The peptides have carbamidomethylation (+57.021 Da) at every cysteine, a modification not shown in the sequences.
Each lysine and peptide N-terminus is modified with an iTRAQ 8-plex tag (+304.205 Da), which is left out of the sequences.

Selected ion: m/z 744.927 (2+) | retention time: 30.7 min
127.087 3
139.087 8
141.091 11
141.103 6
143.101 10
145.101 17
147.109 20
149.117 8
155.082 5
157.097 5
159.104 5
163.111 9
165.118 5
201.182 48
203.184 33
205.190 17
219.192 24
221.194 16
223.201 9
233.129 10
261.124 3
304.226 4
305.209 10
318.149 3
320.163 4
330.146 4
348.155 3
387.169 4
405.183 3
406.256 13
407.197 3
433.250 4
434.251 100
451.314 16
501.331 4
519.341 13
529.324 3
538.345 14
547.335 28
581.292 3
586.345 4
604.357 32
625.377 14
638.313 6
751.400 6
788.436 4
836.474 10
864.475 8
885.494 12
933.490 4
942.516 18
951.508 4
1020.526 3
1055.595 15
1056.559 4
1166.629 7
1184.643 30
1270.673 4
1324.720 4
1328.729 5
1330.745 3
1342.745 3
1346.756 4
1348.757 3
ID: ELGPYSSK [99%]
Modified residues: only the fixed ones
Calculated monoisotopic mass: 1487.8445 Da
Share of listed intensity explained: 46%
Backbone bonds with an ion: 7 of 7
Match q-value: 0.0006
Peak annotations: 261.124: int(PY) | 305.209: cleaved tag | 348.155: int(PYS) | 406.256: a(1) | 434.251: b(1) | 451.314: y(1) | 519.341: a(2) | 529.324: b(2)-H2O | 538.345: y(2) | 547.335: b(2) | 586.345: b(3)-H2O | 604.357: b(3) | 625.377: y(3) | 788.436: y(4) | 836.474: a(5) | 864.475: b(5) | 885.494: y(5) | 933.490: b(6)-H2O | 942.516: y(6) | 951.508: b(6) | 1020.526: b(7)-H2O | 1055.595: y(7)

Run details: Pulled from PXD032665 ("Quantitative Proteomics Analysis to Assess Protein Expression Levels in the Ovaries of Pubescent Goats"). Sample source (organism): Capra hircus. Ovarian proteins extracted, trypsin digested, iTRAQ labelled and pooled; Easy-nLC 1200 C18 nano-LC (60 min gradient) coupled to Orbitrap Exploris 480, nano-ESI positive, data-dependent acquisition with HCD. Experimental condition: strain: Anhui white goat; material: ovary; itraq mix: prepubertal and pubertal ovaries. Protease: trypsin.